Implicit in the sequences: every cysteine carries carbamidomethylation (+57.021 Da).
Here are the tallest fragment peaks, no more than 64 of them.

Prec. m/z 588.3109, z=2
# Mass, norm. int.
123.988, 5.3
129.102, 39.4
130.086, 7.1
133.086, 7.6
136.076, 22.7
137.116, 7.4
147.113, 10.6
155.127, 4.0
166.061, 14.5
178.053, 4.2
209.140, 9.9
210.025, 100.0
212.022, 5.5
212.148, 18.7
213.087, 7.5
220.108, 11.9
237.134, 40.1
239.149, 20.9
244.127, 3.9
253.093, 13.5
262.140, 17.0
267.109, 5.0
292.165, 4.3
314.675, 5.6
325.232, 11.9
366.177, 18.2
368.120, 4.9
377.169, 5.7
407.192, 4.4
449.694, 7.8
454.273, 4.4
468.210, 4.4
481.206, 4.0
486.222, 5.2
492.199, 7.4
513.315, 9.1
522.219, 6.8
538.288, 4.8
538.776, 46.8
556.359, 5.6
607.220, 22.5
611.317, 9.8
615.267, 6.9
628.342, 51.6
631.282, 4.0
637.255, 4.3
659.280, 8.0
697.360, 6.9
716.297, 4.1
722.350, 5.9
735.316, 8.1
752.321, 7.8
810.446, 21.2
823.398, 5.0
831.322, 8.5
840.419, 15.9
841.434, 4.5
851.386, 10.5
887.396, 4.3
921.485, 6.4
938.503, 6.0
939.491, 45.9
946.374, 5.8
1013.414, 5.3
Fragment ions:
- y_1, 155.127
- y_2, 212.148
- y_3, 325.232
- y_4, 454.273
- y_5++, 292.165
- y_6, 697.360
- y_7, 810.446
- y_8, 939.491
- y_9++, 538.776
- b_2, 237.134
- b_3, 366.177
- b_6, 722.350
- b_7, 851.386
- y_1-H2O, 137.116
- y_8-H2O, 921.485
- a_2, 209.140
- a_7, 823.398
- int. ELNE, 486.222
Proposed peptides:
1. VHELNEEIGK[+8.0142]	0.99
PTMs: a heavy SILAC label on K10 | Molecular formula: C44[13C]6H82N12[15N]2O18 | Precursor mass error: -0.1 ppm | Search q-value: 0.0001 | Observed mass: 1174.607 Da | Residues the ladder does not order: none

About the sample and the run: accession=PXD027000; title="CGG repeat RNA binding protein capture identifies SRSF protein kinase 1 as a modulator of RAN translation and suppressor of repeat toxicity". The sample under study is from Homo sapiens. Triplex SILAC HEK293T, PP7-tagged RNA baits captured with PCP-3xFLAG on M2 FLAG beads; on-bead DTT reduction and trypsin digestion; 50 cm PepMap C18 nano-LC, 180 min gradient; Orbitrap Fusion. Conditions of this sample: strain: HEK293T; material: cells; extract: FLAG pull-down of PP7-tagged RNA. Peptides were generated by digestion with trypsin. Precursors were fragmented using HCD; instrument: Orbitrap Fusion.